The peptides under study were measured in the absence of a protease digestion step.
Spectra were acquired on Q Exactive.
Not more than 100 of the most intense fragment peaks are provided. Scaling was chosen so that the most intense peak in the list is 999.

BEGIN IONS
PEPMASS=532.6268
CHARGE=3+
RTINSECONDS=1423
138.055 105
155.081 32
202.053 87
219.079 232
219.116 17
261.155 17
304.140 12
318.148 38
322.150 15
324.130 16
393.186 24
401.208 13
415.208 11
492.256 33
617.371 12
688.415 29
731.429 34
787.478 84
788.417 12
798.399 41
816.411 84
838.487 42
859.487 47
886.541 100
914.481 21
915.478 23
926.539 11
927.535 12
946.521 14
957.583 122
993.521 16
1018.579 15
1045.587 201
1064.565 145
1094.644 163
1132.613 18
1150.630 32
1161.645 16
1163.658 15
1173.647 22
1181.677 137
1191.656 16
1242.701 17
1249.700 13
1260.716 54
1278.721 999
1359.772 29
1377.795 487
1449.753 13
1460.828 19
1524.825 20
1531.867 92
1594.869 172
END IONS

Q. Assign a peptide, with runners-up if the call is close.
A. {"AM[+15.9949]VPSHAVVARTVGGK": "99%"}

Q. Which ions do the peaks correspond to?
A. 155.081: b2-CH4SO, 219.079: b2, 261.155: y3, 304.140: int PSH-H2O, 318.148: b3, 322.150: int PSH, 393.186: int PSHA, 492.256: int PSHAV, 617.371: y6, 688.415: y7, 787.478: y8, 886.541: y9, 957.583: y10, 1094.644: y11, 1163.658: y12-H2O, 1181.677: y12, 1260.716: y13-H2O, 1278.721: y13, 1359.772: y14-H2O, 1377.795: y14, 1449.753: b15, 1460.828: y15-CH4SO, 1524.825: y15